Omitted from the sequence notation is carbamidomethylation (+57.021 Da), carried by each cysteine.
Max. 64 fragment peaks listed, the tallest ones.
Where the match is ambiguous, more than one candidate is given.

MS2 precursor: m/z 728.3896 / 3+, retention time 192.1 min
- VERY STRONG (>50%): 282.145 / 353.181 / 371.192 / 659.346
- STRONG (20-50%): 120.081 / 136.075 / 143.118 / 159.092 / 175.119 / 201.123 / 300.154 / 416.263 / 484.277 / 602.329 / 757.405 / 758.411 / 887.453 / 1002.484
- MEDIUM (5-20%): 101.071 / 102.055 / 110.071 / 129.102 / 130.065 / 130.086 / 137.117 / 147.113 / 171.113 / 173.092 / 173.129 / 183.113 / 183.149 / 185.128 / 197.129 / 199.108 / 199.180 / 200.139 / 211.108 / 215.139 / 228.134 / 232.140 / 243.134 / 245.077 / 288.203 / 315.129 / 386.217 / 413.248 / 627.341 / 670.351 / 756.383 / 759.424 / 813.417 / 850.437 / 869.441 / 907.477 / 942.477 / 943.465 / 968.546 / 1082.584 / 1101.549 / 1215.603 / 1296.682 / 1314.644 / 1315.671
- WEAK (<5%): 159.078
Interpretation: [+42.0106]-AVTALWGKVNVDEVGGEALGR (firm, 98%)
Modified residues: acetylation on the N-terminus | Monoisotopic mass: 2182.1382 Da | Mass error: +4.0 ppm | Source protein: Hemoglobin subunit beta (HBB, P68871) | Species: Homo sapiens | Residues the ladder does not order: A1-K8, G16-E17, A18-L19
Annotation:
102.055 imm. E
159.092 imm. W
175.119 y1
185.128 a2
232.140 y2
315.129 internal GGEA
371.192 y8-NH3^2+
416.263 y4
602.329 y6
659.346 y7
758.411 y8
869.441 y9-H2O
887.453 y9
968.546 b9
1002.484 y10
1082.584 b10
1101.549 y11
1215.603 y12
1296.682 b12
1314.644 y13

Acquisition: The sample comes from Homo sapiens. Recorded for this sample: material: breast tumour tissue (FFPE) spiked with super-SILAC mix. Method used for fragmentation: HCD.